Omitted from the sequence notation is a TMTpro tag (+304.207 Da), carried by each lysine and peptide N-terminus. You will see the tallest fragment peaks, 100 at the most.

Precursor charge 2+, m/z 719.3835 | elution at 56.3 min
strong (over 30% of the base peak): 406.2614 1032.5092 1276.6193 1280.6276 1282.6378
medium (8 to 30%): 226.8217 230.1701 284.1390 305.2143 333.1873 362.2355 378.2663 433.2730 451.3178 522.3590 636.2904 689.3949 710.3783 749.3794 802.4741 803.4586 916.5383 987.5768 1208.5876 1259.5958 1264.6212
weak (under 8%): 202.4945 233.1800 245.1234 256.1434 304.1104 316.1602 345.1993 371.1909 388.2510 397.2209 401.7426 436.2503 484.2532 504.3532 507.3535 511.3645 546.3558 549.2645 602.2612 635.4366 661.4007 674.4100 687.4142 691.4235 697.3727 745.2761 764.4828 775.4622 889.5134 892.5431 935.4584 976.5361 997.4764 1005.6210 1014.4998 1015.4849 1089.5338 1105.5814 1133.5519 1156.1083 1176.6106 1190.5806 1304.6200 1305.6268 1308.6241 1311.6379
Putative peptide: TPWISSEASR
Estimated probability: 0.99
Other contenders: n/a
Mods: only the fixed ones; Monoisotopic mass: 1436.7584 Da; Share of listed intensity explained: 38%; From protein: Soluble ligand binding domain-containing protein (Bd3283, Q6MI86); Protein positions: 150-159; Taxon: Bdellovibrio bacteriovorus; Stretches of unproven order: S9-R10
Peak annotations: y3 (333.1873), y5 (549.2645), y6 (636.2904), y7 (749.3794), y8 (935.4584), y9 (1032.5092), b1 (406.2614), b3 (689.3949), b4 (802.4741), b5 (889.5134), b6 (976.5361), b7 (1105.5814), b8 (1176.6106), y2-17 (245.1234), y3-17 (316.1602), y9-18 (1014.4998), y9-17 (1015.4849), a1 (378.2663), a3 (661.4007), parent-18(2+) (710.3783), internal PWI (397.2209), internal PWIS (484.2532), cleaved tag (305.2143)
Apparently also in the isolation window: QIQELAK [z=2] - y1 (451.3178), y2 (522.3590), b2 (546.3558), y3 (635.4366), b3 (674.4100), y4 (764.4828), b4 (803.4586), y5 (892.5431), b5 (916.5383), b6 (987.5768), y6 (1005.6210)

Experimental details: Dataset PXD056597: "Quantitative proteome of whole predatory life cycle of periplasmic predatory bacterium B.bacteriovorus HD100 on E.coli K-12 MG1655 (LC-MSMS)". The origin of the sample is Bdellovibrio bacteriovorus HD100. Sample details: strain: HD100 and K-12 MG1655; material: cell pellet; genotype: wild type; medium: Ca/HEPES buffer. Digested with trypsin. Data acquired on Orbitrap Fusion Lumos.